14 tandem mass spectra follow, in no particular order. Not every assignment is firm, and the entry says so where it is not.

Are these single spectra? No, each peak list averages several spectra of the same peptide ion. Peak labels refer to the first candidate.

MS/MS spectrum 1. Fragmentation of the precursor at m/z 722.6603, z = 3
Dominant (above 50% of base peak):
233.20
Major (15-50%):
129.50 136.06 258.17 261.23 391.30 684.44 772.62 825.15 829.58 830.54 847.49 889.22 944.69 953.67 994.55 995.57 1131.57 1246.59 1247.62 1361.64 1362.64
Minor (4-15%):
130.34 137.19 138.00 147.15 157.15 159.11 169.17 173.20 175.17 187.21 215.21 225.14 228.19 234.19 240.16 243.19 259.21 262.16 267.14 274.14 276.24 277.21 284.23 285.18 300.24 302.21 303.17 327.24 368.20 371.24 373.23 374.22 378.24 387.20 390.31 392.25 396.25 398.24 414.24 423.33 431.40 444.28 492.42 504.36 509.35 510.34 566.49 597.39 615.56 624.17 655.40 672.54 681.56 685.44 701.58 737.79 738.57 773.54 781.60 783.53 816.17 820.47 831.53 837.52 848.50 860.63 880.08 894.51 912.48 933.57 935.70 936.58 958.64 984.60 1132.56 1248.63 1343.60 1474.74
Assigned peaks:
mz,ion
147.15,y1 +K
276.24,y2 +E
423.33,y3 +F
510.34,y4 +S
597.39,y5 +S
684.44,y6 +S
847.49,y7 +Y
994.55,y8 +F
1131.57,y9 +H
566.49,y9++
1246.59,y10 +N(deam)
624.17,y10++
1361.64,y11 +D
681.56,y11++
1474.74,y12 +I
781.60,y13++ +S
825.15,y14++ +S
860.63,y15++ +A
889.22,y16++ +G
953.67,y17++ +E
261.23,b2 +FL
390.31,b3 +E
258.17,y2-H2O
1343.60,y11-H2O
772.62,y13-H2O++
944.69,y17-H2O++
243.19,b2-H2O
509.35,b10-H2O++
233.20,a2
136.06,imm Y
685.44,y6 13C
848.50,y7 13C
995.57,y8 13C
1132.56,y9 13C
1247.62,y10 13C
1362.64,y11 13C
Proposed peptide: FLEGASSIDN(deam)HFYSSSFEK
Match confidence: 0.99
Source protein: Glucose-6-phosphate isomerase, cytosolic (PHI1, P49105)
Species: Zea mays

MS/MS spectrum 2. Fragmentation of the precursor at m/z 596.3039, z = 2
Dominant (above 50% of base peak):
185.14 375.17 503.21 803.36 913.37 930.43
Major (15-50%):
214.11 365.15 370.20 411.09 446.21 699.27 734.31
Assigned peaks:
mz,ion
375.17,y3 +IDK
930.43,y8
503.21,y4 or b4
913.37,b8-NH3 or y8-NH3
Proposed peptide: FNQIADQIDK
Match confidence: 0.90

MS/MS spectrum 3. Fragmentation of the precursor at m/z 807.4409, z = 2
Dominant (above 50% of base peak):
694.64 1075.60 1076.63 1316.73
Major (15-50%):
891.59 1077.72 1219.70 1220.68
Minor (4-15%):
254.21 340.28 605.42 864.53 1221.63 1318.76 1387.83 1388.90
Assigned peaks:
mz,ion
891.59,y8
1075.60,y10 +PS
1219.70,y12 +GS
1316.73,y13 +P
1387.83,y14 +A
694.64,y14++
1076.63,y10 13C
1220.68,y12 13C
1388.90,y14 13C
Proposed peptide: IIAPGSPSSSLLSEQK
Match confidence: 0.90

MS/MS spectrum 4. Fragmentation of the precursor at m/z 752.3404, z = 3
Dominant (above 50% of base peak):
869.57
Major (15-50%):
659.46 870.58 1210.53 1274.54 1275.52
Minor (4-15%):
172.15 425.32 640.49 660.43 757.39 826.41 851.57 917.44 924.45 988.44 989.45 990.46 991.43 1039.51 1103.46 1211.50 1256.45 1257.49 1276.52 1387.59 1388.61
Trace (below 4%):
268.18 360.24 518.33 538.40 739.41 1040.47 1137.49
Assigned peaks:
mz,ion
757.39,b6
917.44,b7 +C(cam)
988.44,b8 +A
1103.46,b9 +D
1274.54,b11 +NG
1387.59,b12 +I
640.49,y6-H2O
851.57,y8-NH3
268.18,b2-NH3
739.41,b6-H2O
1256.45,b11-H2O
1257.49,b11-NH3
989.45,b8 13C
1275.52,b11 13C
1388.61,b12 13C
Proposed peptide: HM(ox)IEDDC(cam)ADNGIPLPNVNSK
Match confidence: 0.90

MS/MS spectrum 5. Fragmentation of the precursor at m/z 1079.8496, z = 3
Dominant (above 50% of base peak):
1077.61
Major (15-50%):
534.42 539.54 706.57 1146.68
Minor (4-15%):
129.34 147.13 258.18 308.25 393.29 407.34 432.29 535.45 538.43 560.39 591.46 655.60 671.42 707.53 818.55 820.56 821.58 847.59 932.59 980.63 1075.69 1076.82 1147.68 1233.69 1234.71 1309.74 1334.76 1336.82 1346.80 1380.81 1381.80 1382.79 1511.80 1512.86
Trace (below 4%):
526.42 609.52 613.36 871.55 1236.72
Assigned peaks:
mz,ion
147.13,y1 +K
407.34,y3 +FL
609.52,y5 +TT
706.57,y6 +P
820.56,y7 +N
980.63,y8 +C(cam)
1077.61,y9 +P
539.54,y9++
1233.69,y11 +GV
1334.76,y12 +T
308.25,b3 +HVA
534.42,b5 +II
591.46,b6 +G
1075.69,b11
538.43,b11++
1146.68,b12 +A
1309.74,b13 +Y
655.60,b13++
1380.81,b14 +A
1511.80,b15 +M
671.42,b7-NH3
393.29,a4
818.55,a9
932.59,a10
707.53,y6 13C
1076.82,b11 13C
1147.68,b12 13C
1381.80,b14 13C
Proposed peptide: HVAIIGPSANDAYAMGGDYTGVPC(cam)NPTTFLK
Match confidence: 0.99

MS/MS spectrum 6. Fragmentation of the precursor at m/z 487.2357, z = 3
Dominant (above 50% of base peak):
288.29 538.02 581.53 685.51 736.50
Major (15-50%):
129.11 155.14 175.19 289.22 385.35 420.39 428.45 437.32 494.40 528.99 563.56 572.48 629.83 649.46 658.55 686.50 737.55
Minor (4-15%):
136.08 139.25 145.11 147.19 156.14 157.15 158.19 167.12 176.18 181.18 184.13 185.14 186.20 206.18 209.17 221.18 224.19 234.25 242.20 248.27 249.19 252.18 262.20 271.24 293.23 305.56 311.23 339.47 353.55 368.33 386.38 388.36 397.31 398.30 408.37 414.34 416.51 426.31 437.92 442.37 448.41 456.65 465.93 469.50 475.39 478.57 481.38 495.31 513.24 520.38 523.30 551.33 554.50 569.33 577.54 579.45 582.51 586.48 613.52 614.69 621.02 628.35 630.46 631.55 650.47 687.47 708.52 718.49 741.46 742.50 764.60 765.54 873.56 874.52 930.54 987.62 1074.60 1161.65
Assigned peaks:
mz,ion
175.19,y1 +R
288.29,y2 +I
385.35,y3 +P
649.46,y5 +YT
736.50,y6 +S
873.56,y7 +H
437.32,y7++
930.54,y8 +G
465.93,y8++
987.62,y9 +G
494.40,y9++
1074.60,y10 +S
538.02,y10++
1161.65,y11 +S
581.53,y11++
629.83,y12++ +P
420.39,y12+++
658.55,y13++ +G
145.11,b2 +GS
157.15,y1-H2O
718.49,y6-H2O
428.45,y7-H2O++
528.99,y10-H2O++
572.48,y11-H2O++
184.13,b3-H2O
569.33,b8-H2O
368.33,y3-NH3 or b5-H2O
481.38,p-H2O+++
136.08,imm Y
650.47,y5 13C
737.55,y6 13C
874.52,y7 13C
Proposed peptide: GSGPSSGGHSYTPIR
Match confidence: 0.99

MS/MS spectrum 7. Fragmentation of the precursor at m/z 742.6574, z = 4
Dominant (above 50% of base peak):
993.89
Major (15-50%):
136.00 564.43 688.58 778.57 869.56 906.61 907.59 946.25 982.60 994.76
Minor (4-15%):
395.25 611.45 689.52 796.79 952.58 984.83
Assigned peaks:
mz,ion
564.43,y4
778.57,y6 +VD
906.61,y7 +Q
993.89,y17++
869.56,b7
982.60,b8 +L
984.83,y17-H2O++
907.59,y7 13C
Proposed peptide: KFETLSYLPPLSTDDLLKQVDYLLR
Match confidence: 0.90
Source protein: Ribulose bisphosphate carboxylase small subunit, chloroplastic (RBCS, P05348)
Species: Zea mays

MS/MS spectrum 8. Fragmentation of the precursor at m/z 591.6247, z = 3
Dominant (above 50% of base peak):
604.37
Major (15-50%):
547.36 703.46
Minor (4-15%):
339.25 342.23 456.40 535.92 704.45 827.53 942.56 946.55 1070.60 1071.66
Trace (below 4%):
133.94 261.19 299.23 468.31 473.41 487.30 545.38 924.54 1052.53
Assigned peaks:
mz,ion
547.36,y5
604.37,y6 +G
703.46,y7 +V
946.55,y9 +NE
456.40,b4
827.53,b7 +QDQ
1070.60,b9 +NE
535.92,b9++
342.23,y3-NH3
473.41,y4-NH3
339.25,b3-H2O
924.54,b8-NH3
1052.53,b9-H2O
704.45,y7 13C
1071.66,b9 13C
Proposed peptide: KVEVQDQNEVGGMPSR
Match confidence: 0.90

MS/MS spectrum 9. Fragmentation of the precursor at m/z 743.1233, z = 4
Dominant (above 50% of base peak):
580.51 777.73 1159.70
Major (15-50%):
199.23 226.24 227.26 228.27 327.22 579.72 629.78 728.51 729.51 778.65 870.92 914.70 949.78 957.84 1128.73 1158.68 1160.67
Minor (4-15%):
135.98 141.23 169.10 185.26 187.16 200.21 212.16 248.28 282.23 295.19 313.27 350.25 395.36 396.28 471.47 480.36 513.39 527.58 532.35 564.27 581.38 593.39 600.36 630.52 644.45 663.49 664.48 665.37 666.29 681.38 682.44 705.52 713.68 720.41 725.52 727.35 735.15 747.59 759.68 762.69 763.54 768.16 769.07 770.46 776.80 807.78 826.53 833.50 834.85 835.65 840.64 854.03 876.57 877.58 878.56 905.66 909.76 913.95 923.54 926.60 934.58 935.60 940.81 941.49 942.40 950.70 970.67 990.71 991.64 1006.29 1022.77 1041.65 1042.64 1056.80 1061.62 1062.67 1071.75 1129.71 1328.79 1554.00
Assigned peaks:
mz,ion
248.28,y2 +TK
395.36,y3 +F
532.35,y4 +H
728.51,y6 +PV
970.67,y8 +NK
1041.65,y9 +A
1128.73,y10 +S
1328.79,y12 +SI
1554.00,y14 +PQ
777.73,y14++
834.85,y15++ +D
870.92,y16++ +A
913.95,y17++ +S
949.78,y18++ +A
1006.29,y19++ +I
1056.80,y20++ +T
350.25,b3 +FSD
727.35,b6-H2O
991.64,b19-H2O++
941.49,b8-H2O or y26+++
135.98,imm Y
729.51,y6 13C
1129.71,y10 13C
Proposed peptide: FSDMYTLTIASADPQSISANKPVHFTK
Match confidence: 0.99

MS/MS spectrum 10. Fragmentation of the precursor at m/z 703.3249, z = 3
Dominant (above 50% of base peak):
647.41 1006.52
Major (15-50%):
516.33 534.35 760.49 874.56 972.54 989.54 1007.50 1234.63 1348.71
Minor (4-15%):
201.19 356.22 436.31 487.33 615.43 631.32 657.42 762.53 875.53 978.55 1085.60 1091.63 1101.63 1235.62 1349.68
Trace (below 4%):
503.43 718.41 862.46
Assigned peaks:
mz,ion
436.31,y3 +C(cam)TR
647.41,y5 +NP
760.49,y6 +L
874.56,y7 +N
989.54,y8 +D
615.43,b5
1006.52,b8 +EDF
1234.63,b10 +LD
1348.71,b11 +N
516.33,y4-NH3
972.54,y8-NH3
1085.60,y9-NH3
1101.63,b9-H2O
978.55,a8
1091.63,a9
875.53,y7 13C
1007.50,b8 13C
1235.62,b10 13C
1349.68,b11 13C
Proposed peptide: KLEEDEDFLDNLNPC(cam)TR
Match confidence: 0.90

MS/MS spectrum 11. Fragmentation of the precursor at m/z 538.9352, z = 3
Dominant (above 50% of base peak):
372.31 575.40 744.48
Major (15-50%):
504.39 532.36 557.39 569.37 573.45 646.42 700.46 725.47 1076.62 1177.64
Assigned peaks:
mz,ion
504.39,y4
575.40,y5 +A
646.42,y6 +A
372.31,y7++ +P
1076.62,y10 +SFV
1177.64,y11 +T
557.39,y5-H2O
725.47,y7-H2O
Proposed peptide: GDPAPTSFVPAAGYHK
Match confidence: 0.90

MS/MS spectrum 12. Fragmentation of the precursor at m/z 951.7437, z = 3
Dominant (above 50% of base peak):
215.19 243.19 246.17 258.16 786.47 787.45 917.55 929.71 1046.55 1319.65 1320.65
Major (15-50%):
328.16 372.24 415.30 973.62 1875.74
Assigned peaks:
mz,ion
786.47,y6
917.55,y7 +M
1046.55,y8 +E
1319.65,y10 +SW
243.19,b2 +IE
215.19,a2
787.45,y6 13C
Proposed peptide: IEQFC(cam)ITSPNDNDSWEMHEEMLK
Match confidence: 0.60

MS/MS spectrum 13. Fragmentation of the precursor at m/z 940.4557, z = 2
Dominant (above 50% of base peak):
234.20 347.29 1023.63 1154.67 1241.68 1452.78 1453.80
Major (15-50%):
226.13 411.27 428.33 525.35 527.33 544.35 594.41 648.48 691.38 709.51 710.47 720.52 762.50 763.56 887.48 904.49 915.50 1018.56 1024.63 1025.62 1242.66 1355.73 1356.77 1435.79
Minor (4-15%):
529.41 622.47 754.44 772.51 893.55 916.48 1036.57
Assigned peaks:
mz,ion
234.20,y2 +SK
347.29,y3 +L
648.48,y6 +VMA
762.50,y7 +N
1023.63,y9 +NF
1154.67,y10 +M
1241.68,y11 +S
1355.73,y12 +N
1452.78,y13 +P
428.33,b4
525.35,b5 +P
1435.79,y13-NH3
411.27,b4-NH3
622.47,b6-NH3
709.51,b7-NH3
763.56,y7 13C
1024.63,y9 13C
1242.66,y11 13C
1356.77,y12 13C
1453.80,y13 13C
Proposed peptide: IAENPNSMNFNVMALSK
Match confidence: 0.99

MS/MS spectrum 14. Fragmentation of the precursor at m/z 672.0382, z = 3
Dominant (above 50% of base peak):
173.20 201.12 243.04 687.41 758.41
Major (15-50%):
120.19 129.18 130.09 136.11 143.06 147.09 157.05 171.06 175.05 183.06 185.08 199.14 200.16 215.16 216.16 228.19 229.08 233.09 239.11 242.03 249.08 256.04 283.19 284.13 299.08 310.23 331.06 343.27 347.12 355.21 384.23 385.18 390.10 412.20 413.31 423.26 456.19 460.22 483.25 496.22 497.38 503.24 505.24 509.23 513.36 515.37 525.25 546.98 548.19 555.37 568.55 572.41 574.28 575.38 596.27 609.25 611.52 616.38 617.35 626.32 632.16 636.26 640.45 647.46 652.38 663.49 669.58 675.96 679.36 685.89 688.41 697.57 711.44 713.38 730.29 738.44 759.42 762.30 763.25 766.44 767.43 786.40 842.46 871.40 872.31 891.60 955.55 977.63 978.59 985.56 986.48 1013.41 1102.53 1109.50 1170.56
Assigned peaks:
mz,ion
147.09,y1 +K
347.12,y3 +AE
460.22,y4 +I
574.28,y5 +N
687.41,y6 +L
758.41,y7 +A
871.40,y8 +L
985.56,y9 +N
1170.56,y11 +GQ
171.06,b2 +IG
284.13,b3 +L
355.21,b4 +A
412.20,b5 +G
525.25,b6 +L
596.27,b7 +A
515.37,b11++
572.41,b12++ +N
679.36,b8-H2O
143.06,a2
384.23,a5
688.41,y6 13C
759.42,y7 13C
872.31,y8 13C
986.48,y9 13C
Proposed peptide: IGLAGLATM(ox)GQNLALNIAEK
Match confidence: 0.99

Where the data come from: Taxon: Zea mays. Fragmentation used: HCD. The fragment scans are low resolution (about ±0.5 m/z).